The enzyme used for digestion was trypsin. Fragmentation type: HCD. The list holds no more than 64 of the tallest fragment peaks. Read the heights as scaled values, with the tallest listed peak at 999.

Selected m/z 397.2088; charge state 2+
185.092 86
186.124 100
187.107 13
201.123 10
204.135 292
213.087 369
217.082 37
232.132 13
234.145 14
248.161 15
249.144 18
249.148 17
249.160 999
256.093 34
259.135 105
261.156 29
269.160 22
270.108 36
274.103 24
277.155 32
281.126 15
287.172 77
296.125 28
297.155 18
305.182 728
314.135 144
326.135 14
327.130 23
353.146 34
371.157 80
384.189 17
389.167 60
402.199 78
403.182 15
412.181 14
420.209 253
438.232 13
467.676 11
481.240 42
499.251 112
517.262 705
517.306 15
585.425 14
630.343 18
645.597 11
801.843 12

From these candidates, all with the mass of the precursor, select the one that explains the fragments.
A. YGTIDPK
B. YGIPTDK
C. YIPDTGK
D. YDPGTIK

Candidate C, YIPDTGK. Matched b and y fragment ions: 1 for A, 1 for B, 7 for C and 1 for D.

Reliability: high, 99%
Fragment ions: int PD-CO = 185.092, y2-H2O = 186.124, y2-NH3 = 187.107, y2 = 204.135, int PD = 213.087, int DT = 217.082, a2 = 249.160, int DTG-H2O = 256.093, y5++ = 259.135, int DTG = 274.103, b2 = 277.155, y3-H2O = 287.172, int PDT-H2O = 296.125, y3 = 305.182, int PDT = 314.135, int PDTG = 371.157, y4-H2O = 402.199, y4-NH3 = 403.182, y4 = 420.209, y5-H2O = 499.251, y5 = 517.262, y6 = 630.343